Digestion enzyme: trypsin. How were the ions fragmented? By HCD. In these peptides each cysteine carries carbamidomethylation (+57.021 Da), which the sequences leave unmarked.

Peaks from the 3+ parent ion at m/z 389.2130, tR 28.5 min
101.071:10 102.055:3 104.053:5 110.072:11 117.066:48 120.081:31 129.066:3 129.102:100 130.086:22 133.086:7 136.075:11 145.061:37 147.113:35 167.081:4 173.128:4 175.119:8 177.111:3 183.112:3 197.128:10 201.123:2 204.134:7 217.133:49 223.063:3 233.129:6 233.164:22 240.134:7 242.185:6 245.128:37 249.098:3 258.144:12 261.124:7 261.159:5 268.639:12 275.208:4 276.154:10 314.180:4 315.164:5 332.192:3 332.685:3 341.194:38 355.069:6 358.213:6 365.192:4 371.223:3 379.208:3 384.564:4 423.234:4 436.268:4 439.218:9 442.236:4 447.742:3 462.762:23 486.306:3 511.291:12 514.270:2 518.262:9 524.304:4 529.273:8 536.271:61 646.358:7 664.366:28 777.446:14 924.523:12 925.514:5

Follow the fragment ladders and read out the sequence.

The precursor ion at m/z 389.2130 carries charge 3+, so its neutral mass is 1164.617 Da.

y series, reading in from the C-terminus, initial value water plus a proton (19.018):
y1 147.113: +128.095 = K
y2 276.154: +129.041 = E
y3 439.218: +163.064 = Y
y4 536.271: +97.053 = P
y5 664.366: +128.095 = K
y6 777.446: +113.080 = L/I
y7 924.523: +147.077 = F
From the final y ion to the whole peptide (MH+): 241.10 = a gap that this step does not resolve

From these steps alone: [241.10 Da]FLKPYEK. Mass does not tell L from I, so L stands for either.

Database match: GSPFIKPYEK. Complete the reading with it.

241.10 = GSP (calculated 241.106)
The peptide's calculated mass is 1164.618 Da.

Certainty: very strong
Fragment ions: imm(E) at 102.055; a2 at 117.066; imm(F) at 120.081; y1-H2O at 129.102; y1-NH3 at 130.086; imm(Y) at 136.075; b2 at 145.061; y1 at 147.113; internal PF-CO at 217.133; internal PY-CO at 233.129; internal FI-CO at 233.164; internal IK at 242.185; internal PF at 245.128; y2-H2O at 258.144; internal PY at 261.124; internal FI at 261.159; y4^2+ at 268.639; y2 at 276.154; y5^2+ at 332.685; y8^3+ at 341.194; internal PFI at 358.213; y3 at 439.218; y7^2+ at 462.762; internal PFIK at 486.306; y8^2+ at 511.291; y4-H2O at 518.262; y4 at 536.271; y5-H2O at 646.358; y5 at 664.366; y6 at 777.446; y7 at 924.523